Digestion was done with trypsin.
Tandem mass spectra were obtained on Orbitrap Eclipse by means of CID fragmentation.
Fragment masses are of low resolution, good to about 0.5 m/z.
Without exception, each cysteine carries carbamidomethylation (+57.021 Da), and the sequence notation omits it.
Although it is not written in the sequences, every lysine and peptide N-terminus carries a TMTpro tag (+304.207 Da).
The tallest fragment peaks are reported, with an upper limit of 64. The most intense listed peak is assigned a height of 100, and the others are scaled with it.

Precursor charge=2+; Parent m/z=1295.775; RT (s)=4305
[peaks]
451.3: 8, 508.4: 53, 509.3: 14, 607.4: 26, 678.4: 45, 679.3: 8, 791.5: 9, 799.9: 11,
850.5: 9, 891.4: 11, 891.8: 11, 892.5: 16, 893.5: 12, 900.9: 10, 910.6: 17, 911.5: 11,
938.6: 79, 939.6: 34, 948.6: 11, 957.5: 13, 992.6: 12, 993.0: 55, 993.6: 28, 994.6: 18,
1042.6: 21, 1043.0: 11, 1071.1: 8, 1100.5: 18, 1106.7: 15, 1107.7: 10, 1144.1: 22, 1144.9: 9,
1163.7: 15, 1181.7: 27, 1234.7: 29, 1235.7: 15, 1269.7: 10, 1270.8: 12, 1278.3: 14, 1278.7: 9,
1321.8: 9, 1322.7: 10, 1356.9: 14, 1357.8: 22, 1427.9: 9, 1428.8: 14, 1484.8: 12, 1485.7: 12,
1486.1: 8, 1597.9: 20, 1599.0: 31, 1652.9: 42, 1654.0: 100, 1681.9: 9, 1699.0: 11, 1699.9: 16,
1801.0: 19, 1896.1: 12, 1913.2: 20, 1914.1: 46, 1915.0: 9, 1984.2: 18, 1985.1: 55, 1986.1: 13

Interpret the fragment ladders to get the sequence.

The precursor ion at m/z 1295.775 carries charge 2+, so its neutral mass is 2589.535 Da.

For the y series, read from the C-terminus and start from water plus a proton (19.018):
y1 451.3: +432.3 = K(+304.21)
y2 508.4: +57.1 = G
y3 607.4: +99.0 = V
y4 678.4: +71.0 = A
y5 791.5: +113.1 = L/I
y6 892.5: +101.0 = T
y7 993.6: +101.1 = T
y8 1106.7: +113.1 = L/I
y9 1269.7: +163.0 = Y
y10 1356.9: +87.2 = S
y11 1427.9: +71.0 = A
y13 1652.9: +225.0 = a gap that could be P + Q
From the last y ion to the whole peptide (MH+): 937.6 = unidentified residues

b ladder from the N-terminus, baseline proton = 1.007:
b? 938.6: +937.6 = unidentified residues
b? 1163.7: +225.1 = a gap that could be P + Q
b? 1234.7: +71.0 = A
b? 1321.8: +87.1 = S
b? 1484.8: +163.0 = Y
b? 1597.9: +113.1 = L/I
b? 1699.0: +101.1 = T
b? 1913.2: +214.2 = a gap that could be D + V, or L/I + T
b? 1984.2: +71.0 = A
Remaining mass between the last b ion and MH+ - H2O: 588.3 = a gap that could be K(+304.21) + R

Reading, N- to C-terminus: (937.6 Da)(225.1 Da)ASYLTTLAVGK (unresolved stretches are given as masses). I and L are not distinguished.

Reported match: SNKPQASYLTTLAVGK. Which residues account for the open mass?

[+304.2071]-SNK[+304.2071] weighs 937.584, for the gap of 937.6.
PQ weighs 225.111, for the gap of 225.1.
The whole peptide comes to 2589.531 Da, against 2589.535 measured.

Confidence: near certain, 99%
Peak labels: y1 451.3, y2 508.4, y3 607.4, y4 678.4, y5 791.5, y6 892.5, y7 993.6, y8 1106.7, y9 1269.7, y10 1356.9, y11 1427.9, y13 1652.9, y14++ 1043.0, b3 938.6, b5 1163.7, b6 1234.7, b7 1321.8, b8 1484.8, b9 1597.9, b10 1699.0, b12 1913.2, b13 1984.2, b13++ 993.0, b15++ 1071.1, b10-NH3 1681.9, b12-NH3 1896.1, a3 910.6, y2 isotope 509.3, y4 isotope 679.3, b3 isotope 939.6, y7 isotope 994.6, y8 isotope 1107.7, b6 isotope 1235.7, b8 isotope 1485.7